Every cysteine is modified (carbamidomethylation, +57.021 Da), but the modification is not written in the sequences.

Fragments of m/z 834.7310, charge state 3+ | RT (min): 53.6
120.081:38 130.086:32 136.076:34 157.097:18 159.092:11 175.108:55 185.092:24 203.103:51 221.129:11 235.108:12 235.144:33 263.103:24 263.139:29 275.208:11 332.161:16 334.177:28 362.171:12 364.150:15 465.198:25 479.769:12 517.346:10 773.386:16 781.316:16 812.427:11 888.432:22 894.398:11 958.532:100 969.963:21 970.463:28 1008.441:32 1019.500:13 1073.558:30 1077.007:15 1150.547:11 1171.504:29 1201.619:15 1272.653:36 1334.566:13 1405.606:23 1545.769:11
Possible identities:
#1 TTFDVYTESWAQDPSQENKKK - very strong
Mods: none; Chemical formula: C110H164N28O39; Calculated mass: 2501.1710 Da; Error: +0.0 ppm; Explained intensity: 80%; Backbone bonds with an ion: 12 of 20; Species: Homo sapiens; Observed mass: 2501.171 Da
Explained peaks:
ion	m/z
immonium F	120.081
y1-NH3	130.086
immonium Y	136.076
immonium W	159.092
a2	175.108
b2-H2O	185.092
b2	203.103
int FD-CO	235.108
int VY-CO	235.144
int FD	263.103
int VY	263.139
y2	275.208
b3-H2O	332.161
int FDV	362.171
int TFD	364.150
b4	465.198
y8(2+)	479.769
y4	517.346
y13(2+)	773.386
y15(2+)	888.432
y8	958.532
y16(2+)	969.963
y16(2+)+i	970.463
y17(2+)	1019.500
y9	1073.558
y18(2+)	1077.007
y19(2+)	1150.547
y10	1201.619
y11	1272.653
y13	1545.769

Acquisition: The sample originates from Homo sapiens. Sample details: clinical group: histologically normal; time: fetal; material: gut; extract: basic reversed-phase peptide fractionation; method: basic reversed-phase fractionation, LTQ Orbitrap Elite; fraction: 08. Peptides were generated by digestion with trypsin. Fragmentation was carried out by HCD.